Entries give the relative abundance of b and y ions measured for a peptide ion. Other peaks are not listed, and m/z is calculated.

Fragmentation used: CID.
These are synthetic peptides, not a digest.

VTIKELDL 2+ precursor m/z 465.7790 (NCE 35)
132.102,10 y1;
201.123,410 b2;
247.129,210 y2;
342.718,10 b6++;
360.213,50 y3;
365.721,70 y6++;
400.232,240 b7++;
416.245,50 y7++;
442.302,100 b4;
489.255,30 y4;
571.345,40 b5;
617.350,230 y5;
684.429,320 b6;
730.435,999 y6;
799.456,589 b7;
831.482,100 y7

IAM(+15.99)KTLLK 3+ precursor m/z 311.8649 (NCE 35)
130.602,20 y2++;
147.113,30 y1;
185.128,60 b2;
187.144,10 y3++;
237.668,30 y4++;
260.197,40 y2;
281.157,10 b5++;
301.715,20 y5++;
332.164,10 b3;
337.699,20 b6++;
373.281,50 y3;
375.233,360 y6++;
394.241,20 b7++;
410.752,999 y7++;
460.259,40 b4;
474.329,20 y4

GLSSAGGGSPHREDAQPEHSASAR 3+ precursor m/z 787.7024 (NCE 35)
314.662,40 y6++;
333.188,10 y3;
404.225,30 y4;
416.214,20 b5;
427.709,110 y8++;
473.235,10 b6;
491.257,90 y5;
527.257,130 y10++;
532.765,20 b12++;
597.286,20 b13++;
628.316,130 y6;
649.292,110 y12++;
654.800,130 b14++;
674.310,10 b9;
690.319,110 b15++;
727.343,70 y13++;
754.348,629 b16++;
757.359,30 y7;
844.398,370 y15++;
854.411,659 y8;
867.396,60 b18++;
887.914,60 y16++;
908.422,40 b11;
916.425,160 y17++;
935.925,100 b19++;
944.936,270 y18++;
973.447,999 y19++;
979.441,30 b20++;
982.470,40 y9;
1008.965,250 y20++;
1014.960,20 b21++;
1052.481,180 y21++;
1053.507,190 y10;
1064.523,10 b12;
1093.994,20 b23++;
1095.997,230 y22++;
1168.534,20 y11;
1308.593,90 b14;
1379.630,20 b15;
1507.688,60 b16